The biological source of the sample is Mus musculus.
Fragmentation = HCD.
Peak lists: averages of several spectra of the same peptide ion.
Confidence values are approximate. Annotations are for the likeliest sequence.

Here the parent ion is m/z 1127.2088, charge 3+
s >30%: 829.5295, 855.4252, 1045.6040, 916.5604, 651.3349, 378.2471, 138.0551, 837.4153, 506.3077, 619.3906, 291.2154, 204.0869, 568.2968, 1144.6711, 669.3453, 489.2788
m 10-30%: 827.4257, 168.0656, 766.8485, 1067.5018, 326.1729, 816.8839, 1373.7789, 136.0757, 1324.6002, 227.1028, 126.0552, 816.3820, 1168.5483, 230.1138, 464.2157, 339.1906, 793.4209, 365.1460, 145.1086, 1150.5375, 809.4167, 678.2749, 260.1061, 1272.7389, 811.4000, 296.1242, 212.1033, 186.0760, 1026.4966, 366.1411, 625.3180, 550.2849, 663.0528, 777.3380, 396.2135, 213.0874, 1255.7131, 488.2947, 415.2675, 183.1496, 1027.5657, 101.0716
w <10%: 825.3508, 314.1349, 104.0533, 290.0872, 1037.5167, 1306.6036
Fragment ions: 291.2154 y1 +K(itraq4) | 378.2471 y2 +S | 506.3077 y3 +Q | 619.3906 y4 +L | 829.5295 y6 +PL | 415.2675 y6 2+ | 916.5604 y7 +S | 1045.6040 y8 +E | 1144.6711 y9 +V | 1272.7389 y10 +Q | 1373.7789 y11 +T | 339.1906 b2 +(itraq4)-GH | 568.2968 b4 +TQ | 669.3453 b5 +T | 855.4252 b6 +W | 1067.5018 b8 +PD | 1168.5483 b9 +T | 488.2947 y3-H2O | 489.2788 y3-NH3 | 1255.7131 y10-NH3 | 550.2849 b4-H2O | 651.3349 b5-H2O | 326.1729 b5-H2O 2+ | 837.4153 b6-H2O | 1150.5375 b9-H2O | 827.4257 a6 | 212.1033 int(TQ-H2O) | 213.0874 int(PD) | 227.1028 int(PE) | 230.1138 int(TQ) | 260.1061 int(MQ) | 296.1242 int(PDT-H2O) | 314.1349 int(PDT) | 101.0716 Imm-Q | 104.0533 Imm-M | 145.1086 intact tag
Rank 1: (itraq4)-GHTQTWPDTSS(ph)PEVMQTQVESPLLQSK(itraq4)
Estimated probability: 80%
Lower-ranked matches: (itraq4)-GHTQTWPDTS(ph)SPEVMQTQVESPLLQSK(itraq4) 15%
The doubt is over which residue is modified.
Source protein: Serine/arginine repetitive matrix protein 2 (Srrm2, Q8BTI8)